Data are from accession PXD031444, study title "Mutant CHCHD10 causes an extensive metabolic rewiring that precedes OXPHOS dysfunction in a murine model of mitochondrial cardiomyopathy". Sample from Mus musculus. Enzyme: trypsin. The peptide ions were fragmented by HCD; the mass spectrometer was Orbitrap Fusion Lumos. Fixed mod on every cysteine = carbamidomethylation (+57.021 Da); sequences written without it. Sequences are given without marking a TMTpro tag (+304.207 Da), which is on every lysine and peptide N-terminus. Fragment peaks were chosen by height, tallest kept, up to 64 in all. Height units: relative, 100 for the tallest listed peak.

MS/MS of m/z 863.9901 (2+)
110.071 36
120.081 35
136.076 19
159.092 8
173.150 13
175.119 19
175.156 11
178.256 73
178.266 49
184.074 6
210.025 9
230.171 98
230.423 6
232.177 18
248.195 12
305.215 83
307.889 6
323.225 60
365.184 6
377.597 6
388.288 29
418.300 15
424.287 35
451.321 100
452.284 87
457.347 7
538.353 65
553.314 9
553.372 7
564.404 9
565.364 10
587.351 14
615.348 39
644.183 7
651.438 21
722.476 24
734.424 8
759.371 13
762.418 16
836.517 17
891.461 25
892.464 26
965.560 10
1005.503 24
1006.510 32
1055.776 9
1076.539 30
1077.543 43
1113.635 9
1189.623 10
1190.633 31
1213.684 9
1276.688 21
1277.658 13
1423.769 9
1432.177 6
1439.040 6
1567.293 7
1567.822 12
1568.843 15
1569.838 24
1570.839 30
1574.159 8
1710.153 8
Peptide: FYFENALSK (confident, 99%)
Modified residues: only the fixed ones
Elemental formula: C70[13C]14H125N13[15N]4O21
Error: +4.0 ppm
Explained intensity: 45%
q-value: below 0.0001
Species: Mus musculus
What each peak is:
ion	m/z
imm F	120.081
imm Y	136.076
whole tag	305.215
a1	424.287
y1	451.321
b1	452.284
y2	538.353
a2	587.351
b2	615.348
y3	651.438
y4	722.476
a3	734.424
b3	762.418
y5	836.517
b4	891.461
b4 M+1	892.464
y6	965.560
b5	1005.503
b6	1076.539
b7	1189.623